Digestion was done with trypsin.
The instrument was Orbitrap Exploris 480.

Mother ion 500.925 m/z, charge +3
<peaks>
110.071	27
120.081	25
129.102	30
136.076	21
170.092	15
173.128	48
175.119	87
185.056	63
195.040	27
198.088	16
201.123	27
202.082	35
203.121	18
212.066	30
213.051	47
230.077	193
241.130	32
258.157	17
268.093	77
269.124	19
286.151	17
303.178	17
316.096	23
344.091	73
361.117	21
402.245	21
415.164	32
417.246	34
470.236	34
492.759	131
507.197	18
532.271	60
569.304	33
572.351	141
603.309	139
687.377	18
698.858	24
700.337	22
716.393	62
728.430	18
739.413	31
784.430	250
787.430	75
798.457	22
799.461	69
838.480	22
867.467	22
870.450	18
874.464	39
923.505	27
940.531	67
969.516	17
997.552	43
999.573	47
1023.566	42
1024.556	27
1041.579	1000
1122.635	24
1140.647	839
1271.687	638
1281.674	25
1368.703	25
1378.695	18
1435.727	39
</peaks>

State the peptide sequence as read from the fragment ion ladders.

For precursor m/z 500.925 and charge 3+: neutral mass 1499.753 Da.

From a start of water plus a proton (19.018), the y ions read from the C-terminal end:
y1 175.119: +156.101 = R
y2 303.178: +128.059 = Q
y3 402.245: +99.067 = V
y5 572.351: +170.106 = perhaps A + V, or G + L/I (order unknown)
y6 687.377: +115.026 = D
y7 784.430: +97.053 = P
y8 940.531: +156.101 = R
y9 1041.579: +101.048 = T
y10 1140.647: +99.068 = V
y11 1271.687: +131.040 = M
MH+ - last y ion: 229.07 = perhaps D + N (order unknown)

Series: b; read from: N-terminus; start: a proton (1.007):
b2 230.077: +229.070 = perhaps D + N (order unknown)
b3 361.117: +131.040 = M

Together the steps give <gap 229.070>MVTRPD<gap 170.106>VQR, with each open stretch written as its mass.

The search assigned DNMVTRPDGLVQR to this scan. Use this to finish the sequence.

229.070: DN, 229.070 by calculation
170.106: GL, 170.106 by calculation
Total: 1499.751 Da calculated, 1499.753 Da from the precursor.

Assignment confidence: 0.99
Peak identities: 173.128 is int. VT-CO | 175.119 is y1+ | 201.123 is int. VT | 202.082 is a2+ | 212.066 is b2-H2O+ | 213.051 is b2-NH3+ | 230.077 is b2+ | 258.157 is int. TR | 286.151 is y2-NH3+ | 303.178 is y2+ | 344.091 is b3-NH3+ | 361.117 is b3+ | 402.245 is y3+ | 470.236 is int. TRPD | 572.351 is y5+ | 687.377 is y6+ | 784.430 is y7+ | 923.505 is y8-NH3+ | 940.531 is y8+ | 1023.566 is y9-H2O+ | 1024.556 is y9-NH3+ | 1041.579 is y9+ | 1122.635 is y10-H2O+ | 1140.647 is y10+ | 1271.687 is y11+ | 1368.703 is y12-NH3+
Probable co-eluting peptide: QSALADIER (2+), giving 417.246 is y3+ | 532.271 is y4+ | 603.309 is y5+ | 716.393 is y6+ | 787.430 is y7+ | 874.464 is y8+